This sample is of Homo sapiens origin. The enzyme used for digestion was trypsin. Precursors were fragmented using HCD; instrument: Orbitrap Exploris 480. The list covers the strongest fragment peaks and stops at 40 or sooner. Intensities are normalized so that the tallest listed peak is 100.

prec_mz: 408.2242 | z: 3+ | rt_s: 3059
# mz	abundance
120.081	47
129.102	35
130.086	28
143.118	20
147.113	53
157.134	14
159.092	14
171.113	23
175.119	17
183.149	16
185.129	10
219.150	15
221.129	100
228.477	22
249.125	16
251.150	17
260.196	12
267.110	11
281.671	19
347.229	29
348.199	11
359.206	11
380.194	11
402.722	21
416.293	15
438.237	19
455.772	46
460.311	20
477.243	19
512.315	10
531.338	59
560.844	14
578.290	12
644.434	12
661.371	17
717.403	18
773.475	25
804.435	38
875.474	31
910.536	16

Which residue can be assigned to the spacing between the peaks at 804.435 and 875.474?
The gap equals 71.039 and corresponds to alanine (A), which has a residue mass of 71.037.

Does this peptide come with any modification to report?
None to report.

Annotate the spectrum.
ion	m/z
y1	175.119
y3	416.293
y5	717.403
y5++	359.206
y6	804.435
y6++	402.722
y7	875.474
y7++	438.237
b2	249.125
a2	221.129
immonium F	120.081
immonium W	159.092

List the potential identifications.
TFVASWDLKR
Estimated probability: 99%
Alternative assignments: none close